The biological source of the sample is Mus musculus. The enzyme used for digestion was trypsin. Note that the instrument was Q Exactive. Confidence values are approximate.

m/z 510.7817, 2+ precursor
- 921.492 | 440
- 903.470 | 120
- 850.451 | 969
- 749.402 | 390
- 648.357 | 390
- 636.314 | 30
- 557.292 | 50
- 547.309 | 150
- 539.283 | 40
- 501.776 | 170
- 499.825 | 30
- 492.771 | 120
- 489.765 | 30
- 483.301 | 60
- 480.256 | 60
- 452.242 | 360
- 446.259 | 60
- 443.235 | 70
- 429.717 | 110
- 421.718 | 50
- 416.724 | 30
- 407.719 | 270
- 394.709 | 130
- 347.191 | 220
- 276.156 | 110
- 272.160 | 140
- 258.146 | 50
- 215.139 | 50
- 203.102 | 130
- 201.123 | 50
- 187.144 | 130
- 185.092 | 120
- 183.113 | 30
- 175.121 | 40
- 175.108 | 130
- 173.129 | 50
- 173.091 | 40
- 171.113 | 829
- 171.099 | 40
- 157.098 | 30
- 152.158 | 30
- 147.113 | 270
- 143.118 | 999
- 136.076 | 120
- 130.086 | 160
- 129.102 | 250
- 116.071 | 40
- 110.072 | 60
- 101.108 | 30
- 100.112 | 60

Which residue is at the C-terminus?
Lysine, symbol K.

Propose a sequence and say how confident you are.
#1 VATTTTVAEK - 0.99

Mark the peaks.
y1 147.113
y2 276.156
y3 347.191
y4 446.259
y5 547.309
y6 648.357
y7 749.402
y8 850.451
y9 921.492
b2 171.113
b3 272.160
y1-18 129.102
y1-17 130.086
y2-18 258.146
y8-18^2 416.724
y9-18 903.470
y9-18^2 452.242
b6-18 557.292
a2 143.118
prec-18^2 501.776
int. AT 173.091
int. TV-28 173.129
int. TT-28 175.108
int. TV-18 183.113
int. TT-18 185.092
int. TV 201.123
int. TT 203.102
immonium K 101.108

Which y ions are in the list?
y1, y2, y3, y4, y5, y6, y7, y8 and y9.